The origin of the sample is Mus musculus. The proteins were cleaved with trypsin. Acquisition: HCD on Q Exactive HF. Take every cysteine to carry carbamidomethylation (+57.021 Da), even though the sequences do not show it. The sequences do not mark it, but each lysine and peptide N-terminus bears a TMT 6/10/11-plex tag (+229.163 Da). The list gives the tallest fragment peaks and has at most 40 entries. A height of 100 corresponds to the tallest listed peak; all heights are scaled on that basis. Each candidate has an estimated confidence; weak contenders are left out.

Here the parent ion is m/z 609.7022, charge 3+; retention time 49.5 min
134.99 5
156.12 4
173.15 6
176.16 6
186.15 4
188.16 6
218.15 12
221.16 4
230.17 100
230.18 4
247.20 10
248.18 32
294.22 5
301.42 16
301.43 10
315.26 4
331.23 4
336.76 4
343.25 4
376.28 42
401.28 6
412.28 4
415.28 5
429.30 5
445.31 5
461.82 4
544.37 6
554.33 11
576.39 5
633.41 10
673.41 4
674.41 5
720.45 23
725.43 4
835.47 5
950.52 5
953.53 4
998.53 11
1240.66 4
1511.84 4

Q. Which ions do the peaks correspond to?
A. whole tag 230.17 | b1^2 294.22 | y1 376.28 | b3^2 415.28 | b5^2 554.33 | y3 576.39 | y4 633.41 | y5 720.45 | y6 835.47 | y7 998.53 | y9 1240.66

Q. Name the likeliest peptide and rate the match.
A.
1. KLEYDSGSLK [99%]